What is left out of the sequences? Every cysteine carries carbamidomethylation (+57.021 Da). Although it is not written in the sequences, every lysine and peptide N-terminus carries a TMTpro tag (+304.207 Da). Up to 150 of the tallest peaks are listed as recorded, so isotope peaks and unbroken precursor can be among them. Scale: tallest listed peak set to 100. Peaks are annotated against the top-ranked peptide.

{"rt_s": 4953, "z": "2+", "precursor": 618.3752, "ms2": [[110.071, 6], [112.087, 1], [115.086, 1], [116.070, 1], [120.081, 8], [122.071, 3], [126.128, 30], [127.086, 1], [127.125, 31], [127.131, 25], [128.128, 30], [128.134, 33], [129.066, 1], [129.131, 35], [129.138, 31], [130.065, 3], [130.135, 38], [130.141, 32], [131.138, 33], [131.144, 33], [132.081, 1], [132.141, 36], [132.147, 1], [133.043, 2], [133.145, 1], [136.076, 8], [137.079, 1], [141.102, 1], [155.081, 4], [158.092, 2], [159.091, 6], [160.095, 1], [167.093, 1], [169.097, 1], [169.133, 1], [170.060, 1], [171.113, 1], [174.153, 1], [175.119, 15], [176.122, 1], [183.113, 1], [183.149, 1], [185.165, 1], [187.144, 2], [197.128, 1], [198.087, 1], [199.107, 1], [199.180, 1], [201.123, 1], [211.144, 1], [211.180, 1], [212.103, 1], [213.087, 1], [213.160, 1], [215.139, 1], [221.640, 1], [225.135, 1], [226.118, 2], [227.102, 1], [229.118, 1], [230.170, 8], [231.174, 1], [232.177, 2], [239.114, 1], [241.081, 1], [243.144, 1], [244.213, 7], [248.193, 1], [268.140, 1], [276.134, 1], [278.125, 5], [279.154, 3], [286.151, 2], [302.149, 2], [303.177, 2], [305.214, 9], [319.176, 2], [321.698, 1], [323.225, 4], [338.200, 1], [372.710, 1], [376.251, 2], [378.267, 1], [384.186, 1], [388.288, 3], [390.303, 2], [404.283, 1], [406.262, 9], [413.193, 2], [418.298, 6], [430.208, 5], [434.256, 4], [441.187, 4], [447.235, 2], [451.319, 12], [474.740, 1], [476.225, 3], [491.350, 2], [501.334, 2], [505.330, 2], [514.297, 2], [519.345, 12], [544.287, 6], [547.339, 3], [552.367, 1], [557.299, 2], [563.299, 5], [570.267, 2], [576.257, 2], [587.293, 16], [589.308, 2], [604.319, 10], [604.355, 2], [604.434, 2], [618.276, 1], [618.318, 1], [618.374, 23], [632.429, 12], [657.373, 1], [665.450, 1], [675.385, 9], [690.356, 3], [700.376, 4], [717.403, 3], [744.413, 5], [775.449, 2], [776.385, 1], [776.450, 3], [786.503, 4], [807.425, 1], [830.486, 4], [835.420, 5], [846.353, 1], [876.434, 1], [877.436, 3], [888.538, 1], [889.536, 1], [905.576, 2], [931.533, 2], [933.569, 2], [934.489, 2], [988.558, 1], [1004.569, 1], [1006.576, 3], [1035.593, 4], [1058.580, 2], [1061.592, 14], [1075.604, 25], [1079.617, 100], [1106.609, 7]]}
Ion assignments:
  175.119 y(1)+
  303.177 y(2)+
  604.319 y(5)+
  717.403 y(6)+
  830.486 y(7)+
  406.262 b(1)+
  519.345 b(2)+
  632.429 b(3)+
  786.503 b(5)+
  933.569 b(6)+
  158.092 y(1)-NH3+
  286.151 y(2)-NH3+
  587.293 y(5)-NH3+
  700.376 y(6)-NH3+
  501.334 b(2)-H2O+
  378.267 a(1)+
  491.350 a(2)+
  604.434 a(3)+
  905.576 a(6)+
  618.374 parent++
  302.149 internal PGF
  430.208 internal PGFQ
  112.087 R-NH3 immonium
  120.081 F immonium
  305.214 cleaved tag
  126.128 reporter
  127.125 reporter
  127.131 reporter
  128.128 reporter
  128.134 reporter
  129.131 reporter
  129.138 reporter
  130.135 reporter
  130.141 reporter
  131.138 reporter
  131.144 reporter
  132.141 reporter
  132.147 reporter
  133.145 reporter
  176.122 y(1)+ isotope
Proposed sequence: TILPGFQR [very high]
Modified residues: only the fixed ones | Molecular formula: C51[13C]7H95N13[15N]2O14 | Calculated mass: 1234.7358 Da | Precursor mass error: -0.0 ppm | Explained intensity: 59% | Taxon: Mus musculus | Measured neutral mass: 1234.736 Da | Order not shown by the fragments: P4-G5

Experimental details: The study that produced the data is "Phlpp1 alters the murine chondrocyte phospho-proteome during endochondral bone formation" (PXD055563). This one is from Mus musculus. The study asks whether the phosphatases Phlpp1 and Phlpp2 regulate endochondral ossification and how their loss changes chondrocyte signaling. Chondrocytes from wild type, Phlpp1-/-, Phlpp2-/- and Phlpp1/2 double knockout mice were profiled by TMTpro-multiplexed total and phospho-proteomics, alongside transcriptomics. Experimental condition: material: chondrocytes; extract: total protein (unenriched); fraction: 04. The proteins underwent trypsin digestion. MS/MS acquired on Orbitrap Fusion Lumos.